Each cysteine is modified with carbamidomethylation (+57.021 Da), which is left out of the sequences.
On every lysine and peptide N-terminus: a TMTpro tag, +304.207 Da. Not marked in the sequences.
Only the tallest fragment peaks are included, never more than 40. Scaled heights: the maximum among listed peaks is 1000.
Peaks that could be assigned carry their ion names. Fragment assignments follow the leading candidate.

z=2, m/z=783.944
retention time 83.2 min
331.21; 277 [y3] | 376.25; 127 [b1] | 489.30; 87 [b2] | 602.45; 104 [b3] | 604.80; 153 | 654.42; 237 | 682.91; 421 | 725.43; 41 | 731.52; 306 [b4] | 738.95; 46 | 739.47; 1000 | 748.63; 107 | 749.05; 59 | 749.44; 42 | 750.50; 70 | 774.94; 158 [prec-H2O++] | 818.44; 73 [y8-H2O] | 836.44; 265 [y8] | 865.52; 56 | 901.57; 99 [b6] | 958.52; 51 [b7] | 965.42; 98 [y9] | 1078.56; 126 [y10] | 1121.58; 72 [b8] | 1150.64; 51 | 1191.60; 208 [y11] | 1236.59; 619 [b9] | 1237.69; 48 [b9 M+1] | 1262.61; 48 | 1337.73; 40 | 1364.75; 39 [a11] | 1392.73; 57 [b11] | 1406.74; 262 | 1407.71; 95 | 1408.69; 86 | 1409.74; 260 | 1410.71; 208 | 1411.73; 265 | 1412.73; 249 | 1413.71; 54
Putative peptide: ALLEGLGYDGVR [0.99]
Mods: only the fixed ones | Molecular formula: C64[13C]7H116N16[15N]2O21 | Calculated monoisotopic mass: 1565.8738 Da | Share of listed intensity explained: 42% | Bond coverage: 9 of 11 | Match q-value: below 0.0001 | Source protein: DUF1697 domain-containing protein (KY5_6332, A0A291QHR4) | Protein's organism: Streptomyces formicae

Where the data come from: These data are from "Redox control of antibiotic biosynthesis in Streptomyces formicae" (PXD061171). In terms of species, the sample is from Streptomyces formicae. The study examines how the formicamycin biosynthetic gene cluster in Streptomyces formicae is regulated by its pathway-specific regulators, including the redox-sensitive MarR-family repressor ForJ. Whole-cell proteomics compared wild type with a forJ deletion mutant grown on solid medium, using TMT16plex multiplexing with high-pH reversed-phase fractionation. Experimental condition: material: whole-cell biomass; medium: SFM agar; time: 5 days growth. Proteins were cut into peptides with trypsin. The mass spectrometer used was Orbitrap Eclipse, with CID as the fragmentation method. MS2 resolution: low (0.5 m/z tolerance).